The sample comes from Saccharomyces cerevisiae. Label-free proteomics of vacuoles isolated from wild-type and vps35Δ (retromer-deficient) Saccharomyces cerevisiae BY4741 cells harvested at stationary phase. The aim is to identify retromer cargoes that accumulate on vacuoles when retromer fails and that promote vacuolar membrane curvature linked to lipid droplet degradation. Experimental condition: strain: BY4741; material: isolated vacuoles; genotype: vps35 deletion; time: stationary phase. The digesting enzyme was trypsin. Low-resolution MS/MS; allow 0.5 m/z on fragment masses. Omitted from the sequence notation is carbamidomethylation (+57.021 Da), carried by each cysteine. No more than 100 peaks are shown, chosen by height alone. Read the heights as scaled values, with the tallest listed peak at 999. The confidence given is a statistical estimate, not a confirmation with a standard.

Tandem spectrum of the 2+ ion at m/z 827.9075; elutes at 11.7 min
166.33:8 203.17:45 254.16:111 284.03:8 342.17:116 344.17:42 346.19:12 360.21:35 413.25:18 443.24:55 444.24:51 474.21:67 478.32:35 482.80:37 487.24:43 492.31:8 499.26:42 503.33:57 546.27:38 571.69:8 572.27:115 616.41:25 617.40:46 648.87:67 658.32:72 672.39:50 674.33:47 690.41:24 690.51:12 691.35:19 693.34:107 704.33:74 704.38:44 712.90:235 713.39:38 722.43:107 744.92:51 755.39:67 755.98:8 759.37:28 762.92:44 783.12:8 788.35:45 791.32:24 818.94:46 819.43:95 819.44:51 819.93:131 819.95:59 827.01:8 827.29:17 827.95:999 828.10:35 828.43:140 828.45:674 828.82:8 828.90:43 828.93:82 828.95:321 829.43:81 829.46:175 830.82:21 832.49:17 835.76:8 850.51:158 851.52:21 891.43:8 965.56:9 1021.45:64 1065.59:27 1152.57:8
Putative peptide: MVETETNPHLNIEK
Reliability: 99%
Monoisotopic mass: 1653.8032 Da; Share of listed intensity explained: 21%; Bond coverage: 8 of 13; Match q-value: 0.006; Protein: Putative uncharacterized protein YHR045W (YHR045W, P38775); Position in protein: 489-502; Neutral mass: 1653.800 Da
Fragment matches:
mz,ion
203.17,a2
342.17,b3-H2O
360.21,b3
443.24,b4-H2O
482.80,y8²⁺
503.33,y4
572.27,b5-H2O
616.41,y5
690.41,b12²⁺
712.90,y12²⁺
788.35,b7-NH3
818.94,parent-H2O²⁺
832.49,y7-H2O
850.51,y7
851.52,y7+i
1021.45,b9-H2O
1065.59,y9
1152.57,b10